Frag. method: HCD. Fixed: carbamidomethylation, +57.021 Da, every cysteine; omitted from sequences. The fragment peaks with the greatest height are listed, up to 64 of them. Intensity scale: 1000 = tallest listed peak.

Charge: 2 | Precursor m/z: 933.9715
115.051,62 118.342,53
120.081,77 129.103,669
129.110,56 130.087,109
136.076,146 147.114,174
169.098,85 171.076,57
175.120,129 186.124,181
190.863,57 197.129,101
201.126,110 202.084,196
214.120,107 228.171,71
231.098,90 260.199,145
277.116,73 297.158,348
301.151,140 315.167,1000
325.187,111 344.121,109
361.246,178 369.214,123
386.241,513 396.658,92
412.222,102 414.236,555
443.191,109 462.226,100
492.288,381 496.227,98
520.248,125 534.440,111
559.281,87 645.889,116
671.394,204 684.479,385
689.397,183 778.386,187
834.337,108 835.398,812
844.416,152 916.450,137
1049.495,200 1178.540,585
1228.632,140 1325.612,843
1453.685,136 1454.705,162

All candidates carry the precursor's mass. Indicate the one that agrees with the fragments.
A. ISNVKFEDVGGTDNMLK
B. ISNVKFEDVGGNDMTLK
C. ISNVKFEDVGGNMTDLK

Choice B, ISNVKFEDVGGNDMTLK.

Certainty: 99%
Annotation: 115.051 (GG internal); 120.081 (imm(F)); 129.103 (y1-H2O); 130.087 (y1-NH3); 147.114 (y1); 186.124 (NV-CO internal); 201.126 (b2); 202.084 (SN internal); 214.120 (NV internal); 228.171 (VK internal); 260.199 (y2); 297.158 (b3-H2O); 301.151 (SNV internal); 315.167 (b3); 344.121 (GGND internal); 361.246 (y3); 386.241 (a4); 414.236 (b4); 492.288 (y4); 671.394 (b6-H2O); 689.397 (b6); 778.386 (y7); 835.398 (y8); 916.450 (b8-NH3); 1049.495 (y10); 1178.540 (y11); 1325.612 (y12); 1453.685 (y13)